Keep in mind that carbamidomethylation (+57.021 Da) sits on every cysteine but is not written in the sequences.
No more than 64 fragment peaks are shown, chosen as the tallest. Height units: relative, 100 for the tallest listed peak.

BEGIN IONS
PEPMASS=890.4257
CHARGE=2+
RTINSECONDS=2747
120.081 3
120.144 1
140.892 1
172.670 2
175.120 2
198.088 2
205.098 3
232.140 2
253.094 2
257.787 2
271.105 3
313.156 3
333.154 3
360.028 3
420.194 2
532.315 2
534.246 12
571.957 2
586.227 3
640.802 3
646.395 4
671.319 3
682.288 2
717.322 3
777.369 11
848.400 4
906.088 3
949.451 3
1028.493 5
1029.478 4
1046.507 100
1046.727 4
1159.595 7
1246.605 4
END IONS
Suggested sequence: FGQSNSLPTAGSVGGGMGR
Probability: 99%
Chemical formula: C73H118N24O26S | Calculated mass: 1778.8370 Da | Share of listed intensity explained: 79% | Bonds covered: 11 of 18 | Source protein: Protein Smaug homolog 1 (SAMD4A, Q9UPU9) | Precursor neutral mass: 1778.837 Da | Stretches of unproven order: F1-G2, N5-S6, G11-V13, G14-M17
Ion assignments: Imm-F at 120.081, y1 at 175.120, b2 at 205.098, y2 at 232.140, b3 at 333.154, b4 at 420.194, y6 at 534.246, b7-17 at 717.322, y9 at 777.369, y10 at 848.400, y11 at 949.451, y12-18 at 1028.493, y12-17 at 1029.478, y12 at 1046.507, y13 at 1159.595, b13 at 1246.605

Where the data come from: The sample is from Homo sapiens. Ion dissociation was performed by HCD.